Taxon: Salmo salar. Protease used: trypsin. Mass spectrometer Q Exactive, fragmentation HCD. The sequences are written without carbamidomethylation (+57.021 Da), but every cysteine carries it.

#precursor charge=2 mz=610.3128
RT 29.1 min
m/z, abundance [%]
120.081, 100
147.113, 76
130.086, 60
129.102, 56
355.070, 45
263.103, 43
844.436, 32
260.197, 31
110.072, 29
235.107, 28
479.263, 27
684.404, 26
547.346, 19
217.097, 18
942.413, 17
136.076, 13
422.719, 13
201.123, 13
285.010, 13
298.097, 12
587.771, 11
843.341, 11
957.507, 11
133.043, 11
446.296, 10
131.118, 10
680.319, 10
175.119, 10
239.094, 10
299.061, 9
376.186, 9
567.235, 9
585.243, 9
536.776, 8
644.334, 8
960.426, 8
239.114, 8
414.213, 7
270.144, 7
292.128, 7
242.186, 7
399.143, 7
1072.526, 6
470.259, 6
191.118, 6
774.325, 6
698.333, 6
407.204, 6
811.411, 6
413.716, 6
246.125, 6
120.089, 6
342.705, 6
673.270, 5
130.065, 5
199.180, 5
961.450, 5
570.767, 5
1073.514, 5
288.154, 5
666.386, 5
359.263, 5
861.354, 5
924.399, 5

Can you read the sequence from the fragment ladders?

Precursor m/z 610.3128 at 2+ works out to 1218.611 Da neutral mass.

y series (read from the C-terminus; start 19.018, water plus a proton):
y1 147.113: +128.095 = K
y2 260.197: +113.084 = L/I
y3 359.263: +99.066 = V
y4 446.296: +87.033 = S
y5 547.346: +101.050 = T
y6 684.404: +137.058 = H
y7 844.436: +160.032 = C(+57.02)
y8 957.507: +113.071 = L/I
From: last y ion; to: whole peptide (MH+); difference: 262.11 = a gap that could be D + F

b series, reading in from the N-terminus, initial value a proton (1.007):
b2 263.103: +262.096 = a gap that could be D + F, or M + M
b3 376.186: +113.083 = L/I
b5 673.270: +297.084 = a gap that could be C(+57.02) + H
b6 774.325: +101.055 = T
b7 861.354: +87.029 = S
b8 960.426: +99.072 = V
b9 1073.514: +113.088 = L/I
Spacing between the final b ion and MH+ minus water: 128.09 = K

That gives [gap 262.096]LCHTSVLK; these steps do not settle the rest. L is written for L/I.

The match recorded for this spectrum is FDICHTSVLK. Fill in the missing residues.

262.096: FD, 262.095 by calculation
The whole peptide comes to 1218.607 Da, against 1218.611 measured.

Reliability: 0.99
Matched peaks: imm. F at 120.08; y1 at 147.11; y1-NH3 at 130.09; y1-H2O at 129.10; b2 at 263.10; y7 at 844.44; y2 at 260.20; imm. H at 110.07; a2 at 235.11; y8++ at 479.26; y6 at 684.40; y5 at 547.35; b8-H2O at 942.41; y7++ at 422.72; internal CH at 298.10; b7-H2O at 843.34; y8 at 957.51; imm. C(cam) at 133.04; y4 at 446.30; b3 at 376.19; y9++ at 536.78; b8 at 960.43; internal HT at 239.11; y7-NH3++ at 414.21; internal TSV-H2O at 270.14; y2-H2O at 242.19; internal CHT at 399.14; y8-H2O++ at 470.26; b6 at 774.33; y7-H2O++ at 413.72; y6++ at 342.71; b5 at 673.27; b9 at 1073.51; internal TSV at 288.15; y6-H2O at 666.39; y3 at 359.26; b7 at 861.35